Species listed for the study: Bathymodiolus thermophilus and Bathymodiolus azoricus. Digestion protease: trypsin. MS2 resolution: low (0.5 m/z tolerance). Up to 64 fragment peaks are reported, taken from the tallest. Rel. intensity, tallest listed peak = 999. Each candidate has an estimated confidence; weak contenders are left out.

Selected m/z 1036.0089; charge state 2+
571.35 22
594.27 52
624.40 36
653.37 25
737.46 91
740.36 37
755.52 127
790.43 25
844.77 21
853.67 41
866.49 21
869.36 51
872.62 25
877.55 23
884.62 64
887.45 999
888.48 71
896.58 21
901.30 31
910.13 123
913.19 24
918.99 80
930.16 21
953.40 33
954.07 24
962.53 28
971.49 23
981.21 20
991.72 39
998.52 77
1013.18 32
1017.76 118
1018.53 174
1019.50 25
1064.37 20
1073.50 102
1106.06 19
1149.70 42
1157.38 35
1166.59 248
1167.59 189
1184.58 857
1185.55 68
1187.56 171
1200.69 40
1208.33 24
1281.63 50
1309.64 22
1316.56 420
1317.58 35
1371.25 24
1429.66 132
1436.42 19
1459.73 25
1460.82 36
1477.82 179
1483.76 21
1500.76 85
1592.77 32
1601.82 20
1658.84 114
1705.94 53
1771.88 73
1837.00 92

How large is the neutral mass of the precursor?
2070.003 Da, the result of (m/z minus 1.00728) times 2.

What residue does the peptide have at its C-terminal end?
Glutamate, i.e. E.

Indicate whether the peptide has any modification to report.
No, there is none to report.

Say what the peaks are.
571.35 = b(6); 594.27 = y(5); 624.40 = b(7)-H2O; 737.46 = b(8)-H2O; 755.52 = b(8); 790.43 = y(7); 866.49 = b(9)-H2O; 869.36 = y(8)-H2O; 884.62 = b(9); 887.45 = y(8); 888.48 = y(8)+i; 998.52 = b(10); 1073.50 = y(9); 1166.59 = b(11)-H2O; 1184.58 = b(11); 1185.55 = b(11)+i; 1187.56 = y(10); 1281.63 = b(12); 1316.56 = y(11); 1317.58 = y(11)+i; 1429.66 = y(12); 1459.73 = b(14)-H2O; 1460.82 = b(14)-NH3; 1477.82 = b(14); 1483.76 = y(13)-NH3; 1500.76 = y(13); 1592.77 = b(15); 1601.82 = y(14); 1658.84 = y(15); 1705.94 = b(16); 1771.88 = y(16); 1837.00 = b(17)

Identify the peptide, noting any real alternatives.
GLELGTAIENWPPVDLMSE
P(correct): 99%

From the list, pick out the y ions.
y5, y7, y8, y9, y10, y11, y12, y13, y14, y15 and y16.

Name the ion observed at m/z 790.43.
The identity of the m/z 790.43 peak is y(7): the last 7 residues (PVDLMSE), charge 1+.